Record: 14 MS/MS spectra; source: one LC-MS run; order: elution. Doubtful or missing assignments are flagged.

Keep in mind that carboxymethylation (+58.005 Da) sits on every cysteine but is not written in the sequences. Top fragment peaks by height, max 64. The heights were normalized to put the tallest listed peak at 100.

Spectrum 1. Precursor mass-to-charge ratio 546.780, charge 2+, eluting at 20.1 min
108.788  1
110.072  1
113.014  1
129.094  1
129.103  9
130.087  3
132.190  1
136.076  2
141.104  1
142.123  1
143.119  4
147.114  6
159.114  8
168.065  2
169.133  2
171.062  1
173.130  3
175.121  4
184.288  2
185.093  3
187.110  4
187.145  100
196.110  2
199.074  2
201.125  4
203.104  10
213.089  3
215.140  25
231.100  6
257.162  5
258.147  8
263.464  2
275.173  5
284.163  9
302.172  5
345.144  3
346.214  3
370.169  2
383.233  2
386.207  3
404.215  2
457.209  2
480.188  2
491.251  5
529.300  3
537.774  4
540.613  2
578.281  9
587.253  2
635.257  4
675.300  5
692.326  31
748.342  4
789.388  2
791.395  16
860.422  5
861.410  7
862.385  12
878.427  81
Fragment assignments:
  187.145 a2
  878.427 y8
  692.326 y6
  215.140 b2
  791.395 y7
  578.281 y5
  129.103 y1-H2O
  284.163 b3-H2O
  258.147 y2-NH3
  159.114 int. SV-CO
  147.114 y1
  275.173 y2
  860.422 y8-H2O
  491.251 y4
  257.162 y2-H2O
  675.300 y6-NH3
  302.172 b3
  201.125 int. LS
  187.110 int. SV
  537.774 parent-H2O++
  130.087 y1-NH3
  386.207 y3-H2O
  173.130 int. LS-CO
  404.215 y3
  383.233 b4-H2O
Proposed peptide: TLSVNSSEQK
Confidence in the match: high
Mods: none | Theoretical neutral mass: 1091.5459 Da | Bonds covered: 8 of 9 | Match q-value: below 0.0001 | Order not shown by the fragments: T1-L2
Probably mixed in: TENLDDEEK (2+), giving b2 231.100, b3 345.144, y5 635.257, y6 748.342, y7 862.385

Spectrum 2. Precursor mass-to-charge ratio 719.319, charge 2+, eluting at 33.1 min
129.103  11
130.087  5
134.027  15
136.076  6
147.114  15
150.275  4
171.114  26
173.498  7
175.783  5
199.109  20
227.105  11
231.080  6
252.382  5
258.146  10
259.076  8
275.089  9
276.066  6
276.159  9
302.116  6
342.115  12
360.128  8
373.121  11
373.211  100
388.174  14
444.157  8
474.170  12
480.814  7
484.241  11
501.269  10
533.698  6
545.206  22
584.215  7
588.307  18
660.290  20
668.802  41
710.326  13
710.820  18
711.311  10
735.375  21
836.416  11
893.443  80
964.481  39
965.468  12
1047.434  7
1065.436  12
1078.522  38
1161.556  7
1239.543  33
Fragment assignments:
  373.211 y3
  893.443 y8
  668.802 y12++
  964.481 y9
  1078.522 y10
  1239.543 y11
  171.114 a2
  545.206 b5
  735.375 y6
  199.109 b2
  660.290 y12-NH3++
  710.820 parent-NH3++
  588.307 y5
  147.114 y1
  710.326 parent-H2O++
  1065.436 b10
  342.115 b3-H2O
  474.170 b4
  484.241 y4-NH3
  836.416 y7
  129.103 y1-H2O
  227.105 int. PE
  373.121 int. PCN
  501.269 y4
  258.146 y2-H2O
  276.159 y2
  360.128 b3
  259.076 int. PC
  444.157 int. PCNA
  1047.434 b10-H2O
  584.215 b6-H2O
  276.066 int. CN
  231.080 int. PC-CO
  130.087 y1-NH3
Proposed peptide: TPCNAGTFSQPEK
Confidence in the match: high
Mods: only the fixed ones | Theoretical neutral mass: 1436.6242 Da | Bonds covered: 12 of 12 | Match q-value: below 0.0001 | Order not shown by the fragments: none

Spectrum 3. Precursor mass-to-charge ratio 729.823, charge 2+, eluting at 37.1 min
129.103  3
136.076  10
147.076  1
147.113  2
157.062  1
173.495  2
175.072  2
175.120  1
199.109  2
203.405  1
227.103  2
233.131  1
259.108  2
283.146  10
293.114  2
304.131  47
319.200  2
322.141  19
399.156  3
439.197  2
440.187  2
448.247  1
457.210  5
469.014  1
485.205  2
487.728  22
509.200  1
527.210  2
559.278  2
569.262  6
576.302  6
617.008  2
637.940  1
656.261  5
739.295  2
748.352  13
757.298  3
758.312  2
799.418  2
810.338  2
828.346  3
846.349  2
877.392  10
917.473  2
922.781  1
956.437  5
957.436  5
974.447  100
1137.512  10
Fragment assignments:
  974.447 y9
  304.131 b3-H2O
  487.728 y9++
  322.141 b3
  748.352 y7
  1137.512 y10
  877.392 y8
  136.076 imm Y
  576.302 y5
  569.262 y10++
  957.436 y9-H2O isotope
  956.437 y9-H2O
  656.261 int. PEGDQE
  457.210 a4
  129.103 y1-H2O
  399.156 int. PEGD
  227.103 int. PE
  199.109 int. PE-CO
  559.278 y5-NH3
  147.113 y1
  485.205 b4
  319.200 y3
  527.210 int. PEGDQ
  175.072 b2
  439.197 y8++
  448.247 y4
  157.062 b2-H2O
  147.076 a2
Proposed peptide: SSFYPEGDQETAK
Confidence in the match: high
Mods: none | Theoretical neutral mass: 1457.6311 Da | Bonds covered: 9 of 12 | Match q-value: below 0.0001 | Order not shown by the fragments: G7-D8, T11-A12

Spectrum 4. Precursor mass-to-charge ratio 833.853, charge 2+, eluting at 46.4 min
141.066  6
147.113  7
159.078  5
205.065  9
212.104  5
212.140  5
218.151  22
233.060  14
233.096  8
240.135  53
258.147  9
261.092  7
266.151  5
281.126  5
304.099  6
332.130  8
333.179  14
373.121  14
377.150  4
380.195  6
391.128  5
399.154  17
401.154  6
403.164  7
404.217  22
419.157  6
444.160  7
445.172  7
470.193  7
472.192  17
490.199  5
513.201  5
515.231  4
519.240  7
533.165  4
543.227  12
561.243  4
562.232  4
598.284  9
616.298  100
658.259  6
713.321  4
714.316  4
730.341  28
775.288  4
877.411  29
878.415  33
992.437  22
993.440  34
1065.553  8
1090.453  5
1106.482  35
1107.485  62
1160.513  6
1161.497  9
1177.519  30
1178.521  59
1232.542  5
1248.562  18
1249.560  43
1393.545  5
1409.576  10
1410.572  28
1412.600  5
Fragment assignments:
  616.298 y6
  240.135 b3-H2O
  1106.482 y10
  1177.519 y11
  877.411 y8
  730.341 y7
  218.151 y2
  992.437 y9
  404.217 y4
  1248.562 y12
  399.154 int. PDAD
  472.192 b5-H2O
  333.179 y3
  233.060 int. CA
  543.227 b6-H2O
  1409.576 y13
  598.284 y6-H2O
  258.147 b3
  205.065 int. CA-CO
  332.130 int. VCA
  233.096 int. VC-CO
  519.240 y5
  470.193 int. PDADA
  147.113 y1
  261.092 int. VC
  403.164 int. VCAA
  141.066 b2-H2O
  401.154 b4-H2O
  304.099 int. CAA
  658.259 b7-NH3
  490.199 b5
  159.078 b2
  212.104 int. NP
  377.150 int. NDF
  713.321 y7-NH3
  561.243 b6
Proposed peptide: GTVCAANDFNPDADAK
Confidence in the match: high
Mods: only the fixed ones | Theoretical neutral mass: 1665.6941 Da | Bonds covered: 14 of 15 | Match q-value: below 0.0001 | Order not shown by the fragments: G1-T2

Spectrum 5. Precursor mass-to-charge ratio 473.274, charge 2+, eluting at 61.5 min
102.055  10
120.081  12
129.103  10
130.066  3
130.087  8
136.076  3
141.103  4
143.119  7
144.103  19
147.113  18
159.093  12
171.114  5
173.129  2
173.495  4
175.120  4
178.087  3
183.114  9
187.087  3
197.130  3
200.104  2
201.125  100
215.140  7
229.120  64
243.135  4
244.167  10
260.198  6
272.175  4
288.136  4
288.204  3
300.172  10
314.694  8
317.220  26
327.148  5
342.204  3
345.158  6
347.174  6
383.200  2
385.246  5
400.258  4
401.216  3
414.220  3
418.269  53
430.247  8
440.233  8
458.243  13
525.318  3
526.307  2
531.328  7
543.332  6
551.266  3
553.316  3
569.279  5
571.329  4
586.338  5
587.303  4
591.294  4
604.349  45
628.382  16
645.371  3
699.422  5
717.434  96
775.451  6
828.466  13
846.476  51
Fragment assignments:
  201.125 a2
  717.434 y6
  229.120 b2
  418.269 y4
  846.476 y7
  604.349 y5
  317.220 y3
  147.113 y1
  458.243 int. LWTG
  828.466 y7-H2O
  159.093 imm W
  129.103 y1-H2O
  102.055 imm E
  300.172 int. LW
  130.087 y1-NH3
  215.140 int. EL-CO
  143.119 int. GI-CO
  260.198 y2
  345.158 int. WTG
  586.338 y5-H2O
  699.422 y6-H2O
  171.114 int. GI
  327.148 int. WTG-H2O
  400.258 y4-H2O
  272.175 int. LW-CO
  243.135 int. EL
  288.136 int. WT
  342.204 b3
Proposed peptide: VELWTGIK
Confidence in the match: high
Mods: none | Theoretical neutral mass: 944.5331 Da | Bonds covered: 7 of 7 | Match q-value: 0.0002 | Order not shown by the fragments: none

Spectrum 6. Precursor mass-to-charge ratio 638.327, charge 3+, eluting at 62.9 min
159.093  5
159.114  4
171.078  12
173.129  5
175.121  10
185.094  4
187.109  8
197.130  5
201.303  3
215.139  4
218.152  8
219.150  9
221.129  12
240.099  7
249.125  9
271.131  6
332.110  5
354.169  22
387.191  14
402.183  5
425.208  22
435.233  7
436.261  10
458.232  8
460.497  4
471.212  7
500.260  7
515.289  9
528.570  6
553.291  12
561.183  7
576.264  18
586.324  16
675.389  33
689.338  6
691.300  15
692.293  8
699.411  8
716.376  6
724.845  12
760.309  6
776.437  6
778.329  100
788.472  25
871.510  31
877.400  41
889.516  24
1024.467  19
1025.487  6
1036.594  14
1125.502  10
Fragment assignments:
  778.329 y7
  877.400 y8
  675.389 b7
  871.510 b9-H2O
  788.472 b8
  889.516 b9
  1024.467 y9
  576.264 y5
  691.300 y6
  1036.594 b10
  221.129 int. TF-CO
  436.261 b9-H2O++
  1125.502 y10
  249.125 int. TF
  187.109 int. VS
  218.152 y2
  760.309 y7-H2O
  197.130 int. IT-H2O
  332.110 int. SDE
  215.139 int. IT
  159.114 int. VS-CO
Proposed peptide: FGTKGLAITFVSDENDAK
Confidence in the match: fairly high
Mods: none | Theoretical neutral mass: 1911.9578 Da | Bonds covered: 8 of 17 | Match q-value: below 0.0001 | Order not shown by the fragments: F1-A7, E14-D16, A17-K18

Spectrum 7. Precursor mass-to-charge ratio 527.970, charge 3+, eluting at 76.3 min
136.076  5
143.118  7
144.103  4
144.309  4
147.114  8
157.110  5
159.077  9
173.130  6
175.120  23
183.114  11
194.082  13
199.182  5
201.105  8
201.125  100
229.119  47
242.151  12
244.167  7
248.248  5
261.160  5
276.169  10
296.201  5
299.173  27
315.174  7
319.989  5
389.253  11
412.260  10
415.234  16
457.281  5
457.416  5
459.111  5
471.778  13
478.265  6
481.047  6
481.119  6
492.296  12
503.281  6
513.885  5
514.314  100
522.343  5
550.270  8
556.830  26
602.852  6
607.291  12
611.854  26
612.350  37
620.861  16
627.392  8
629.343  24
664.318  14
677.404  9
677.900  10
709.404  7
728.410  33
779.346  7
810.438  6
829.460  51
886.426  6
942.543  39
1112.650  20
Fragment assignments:
  201.125 a2
  514.314 y4
  829.460 y7
  229.119 b2
  942.543 y8
  612.350 y11-NH3++
  728.410 y6
  299.173 int. IQG
  611.854 y11-H2O++
  556.830 y10++
  629.343 y5
  175.120 y1
  1112.650 y10
  620.861 y11++
  415.234 y7++
  471.778 y8++
  242.151 int. IQ
  677.900 y12++ isotope
  412.260 int. LIQG
  677.404 y12++
  315.174 y5++
  157.110 y1-H2O
Proposed peptide: DLIQGLLTVDPNKR
Confidence in the match: high
Mods: none | Theoretical neutral mass: 1580.8886 Da | Bonds covered: 9 of 13 | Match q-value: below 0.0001 | Order not shown by the fragments: D1-L2, G5-L6, P11-K13

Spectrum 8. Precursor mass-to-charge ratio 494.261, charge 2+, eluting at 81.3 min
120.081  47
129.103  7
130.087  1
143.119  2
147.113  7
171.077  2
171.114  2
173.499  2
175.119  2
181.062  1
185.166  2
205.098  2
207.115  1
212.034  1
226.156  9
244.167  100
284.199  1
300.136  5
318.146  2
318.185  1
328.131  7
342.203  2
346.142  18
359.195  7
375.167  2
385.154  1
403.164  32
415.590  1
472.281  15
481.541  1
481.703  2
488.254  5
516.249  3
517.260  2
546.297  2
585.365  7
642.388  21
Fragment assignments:
  244.167 y2
  403.164 b3
  226.156 y2-H2O
  147.113 y1
  129.103 y1-H2O
  585.365 y5
  375.167 a3
  342.203 int. EVL
  130.087 y1-NH3
  385.154 b3-H2O
Proposed peptide: ICQEVLPK
Confidence in the match: medium

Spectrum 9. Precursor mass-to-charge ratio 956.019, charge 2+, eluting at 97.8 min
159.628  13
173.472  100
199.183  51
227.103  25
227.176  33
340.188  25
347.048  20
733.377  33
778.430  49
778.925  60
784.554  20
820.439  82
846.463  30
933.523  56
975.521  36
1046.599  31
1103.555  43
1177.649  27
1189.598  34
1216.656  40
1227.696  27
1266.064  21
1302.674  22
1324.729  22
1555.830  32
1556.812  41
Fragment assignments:
  778.925 y13++ isotope
  199.183 a2
  778.430 y13++
  1103.555 y9
  1216.656 y10
  975.521 y8
  733.377 y6
  227.176 b2
  1555.830 y13
  846.463 y7
  340.188 int. LEP
Proposed peptide: LLEPELLQEISEIEQK
Confidence in the match: fairly high
Mods: none | Theoretical neutral mass: 1910.0248 Da | Bonds covered: 7 of 15 | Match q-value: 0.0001 | Order not shown by the fragments: P4-L6, S11-K16

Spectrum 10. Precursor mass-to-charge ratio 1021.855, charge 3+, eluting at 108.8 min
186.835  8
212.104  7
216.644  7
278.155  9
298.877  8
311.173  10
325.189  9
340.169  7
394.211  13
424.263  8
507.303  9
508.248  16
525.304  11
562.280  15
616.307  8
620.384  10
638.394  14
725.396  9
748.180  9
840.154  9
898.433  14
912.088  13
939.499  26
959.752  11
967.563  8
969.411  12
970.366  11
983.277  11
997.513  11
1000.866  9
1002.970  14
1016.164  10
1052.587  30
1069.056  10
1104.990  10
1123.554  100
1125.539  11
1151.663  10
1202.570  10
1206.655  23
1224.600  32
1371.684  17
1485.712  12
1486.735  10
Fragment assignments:
  1123.554 y9
  1224.600 y10
  1052.587 b9
  939.499 b8
  1206.655 b11
  1371.684 y11
  508.248 y4
  562.280 y9++
  638.394 b6
  898.433 y7
  1485.712 y12
  525.304 b5
  311.173 y5++
  620.384 b6-H2O
  507.303 b5-H2O
  325.189 b3
  278.155 y2
  424.263 b4
  212.104 int. PN
Proposed peptide: LPNVTIWDLPGIGTTNFTPQNYLTEMK
Confidence in the match: high
Mods: none | Theoretical neutral mass: 3062.5423 Da | Bonds covered: 15 of 26 | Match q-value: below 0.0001 | Order not shown by the fragments: L1-N3, W7-D8, P10-G11, I12-T15, P19-Q20, N21-Y22, T24-E25, M26-K27

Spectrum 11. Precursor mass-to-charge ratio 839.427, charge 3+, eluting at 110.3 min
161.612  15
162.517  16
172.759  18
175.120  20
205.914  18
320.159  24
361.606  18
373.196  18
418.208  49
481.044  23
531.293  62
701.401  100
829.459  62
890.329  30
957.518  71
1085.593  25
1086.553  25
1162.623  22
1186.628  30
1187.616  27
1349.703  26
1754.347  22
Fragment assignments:
  701.401 y6
  957.518 y8
  829.459 y7
  531.293 y4
  418.208 y3
  1186.628 y10
  1349.703 y11
  320.159 b3
  175.120 y1
Proposed peptide: FATLTELVEYYTQQQGILQDR
Confidence in the match: fairly high
Mods: none | Theoretical neutral mass: 2515.2595 Da | Bonds covered: 9 of 20 | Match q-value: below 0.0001 | Order not shown by the fragments: F1-T3, L4-Y10, T12-Q13, G16-I17, Q19-D20

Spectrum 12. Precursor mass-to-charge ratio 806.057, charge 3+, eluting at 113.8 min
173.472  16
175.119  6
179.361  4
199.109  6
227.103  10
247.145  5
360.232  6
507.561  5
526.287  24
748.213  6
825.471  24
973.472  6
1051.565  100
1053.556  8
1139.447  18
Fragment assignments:
  1051.565 y8
  526.287 y8++
  825.471 y6
  1139.447 b9
  227.103 int. PE
  199.109 int. PE-CO
  360.232 b3
  175.119 y1
  247.145 b2
Proposed peptide: VFIMDNCEELIPEYLNFIR
Confidence in the match: fairly high
Mods: only the fixed ones | Theoretical neutral mass: 2415.1491 Da | Bonds covered: 6 of 18 | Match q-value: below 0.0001 | Order not shown by the fragments: V1-F2, M4-E9, P12-E13, Y14-I18

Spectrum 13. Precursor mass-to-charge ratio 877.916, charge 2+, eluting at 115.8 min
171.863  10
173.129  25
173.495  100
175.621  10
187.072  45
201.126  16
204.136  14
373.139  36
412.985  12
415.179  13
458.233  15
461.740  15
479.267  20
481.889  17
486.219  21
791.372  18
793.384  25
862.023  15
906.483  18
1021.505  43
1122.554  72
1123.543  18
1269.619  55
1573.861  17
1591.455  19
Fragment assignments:
  1122.554 y10
  1269.619 y11
  187.072 b2
  1021.505 y9
  373.139 b4
  793.384 y7
  486.219 b5
  479.267 y4
  906.483 y8
  204.136 y2
Proposed peptide: DAADLFTDLENAFQGK
Confidence in the match: high
Mods: none | Theoretical neutral mass: 1753.8159 Da | Bonds covered: 9 of 15 | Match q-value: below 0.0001 | Order not shown by the fragments: D1-A2, A3-D4, E10-A12, F13-Q14, G15-K16

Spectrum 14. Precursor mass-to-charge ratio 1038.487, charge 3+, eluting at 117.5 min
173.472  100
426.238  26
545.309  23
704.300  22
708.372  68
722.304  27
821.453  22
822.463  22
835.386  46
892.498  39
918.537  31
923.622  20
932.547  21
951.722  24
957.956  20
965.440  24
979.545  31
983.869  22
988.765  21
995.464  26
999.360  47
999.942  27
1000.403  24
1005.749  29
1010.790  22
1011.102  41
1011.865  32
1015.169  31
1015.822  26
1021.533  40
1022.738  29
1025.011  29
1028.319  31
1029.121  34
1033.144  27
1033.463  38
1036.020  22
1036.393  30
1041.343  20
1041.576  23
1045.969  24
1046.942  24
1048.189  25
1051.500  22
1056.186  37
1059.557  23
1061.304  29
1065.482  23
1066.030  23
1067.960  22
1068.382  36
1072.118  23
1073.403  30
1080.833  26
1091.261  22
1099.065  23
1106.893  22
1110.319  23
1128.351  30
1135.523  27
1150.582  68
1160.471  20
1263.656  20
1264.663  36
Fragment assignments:
  708.372 y5
  1150.582 y9
  835.386 b8
  1021.533 y8
  892.498 y7
  722.304 b7
  545.309 y4
  704.300 b7-H2O
  822.463 y6 isotope
  821.453 y6
  1263.656 y10
Proposed peptide: TGDDYVAIGADEEELGSQIEEAIYQEIR
Confidence in the match: fairly high
Mods: none | Theoretical neutral mass: 3112.4360 Da | Bonds covered: 9 of 27 | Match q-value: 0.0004 | Order not shown by the fragments: T1-A7, G9-Q18, Q25-R28

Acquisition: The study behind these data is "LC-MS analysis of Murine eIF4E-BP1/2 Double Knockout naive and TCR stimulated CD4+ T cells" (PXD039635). Source organism: Mus musculus. Proteomes of naive CD4+ T cells from eIF4E-BP1/2 double knockout and wild type mice are compared before and after 48 h TCR stimulation. The design tests the effect of loss of the eIF4E-binding proteins and of T cell stimulation. Recorded for this sample: material: CD4+ T cells. Digestion of the proteins employed trypsin. The mass spectrometer was Orbitrap Fusion.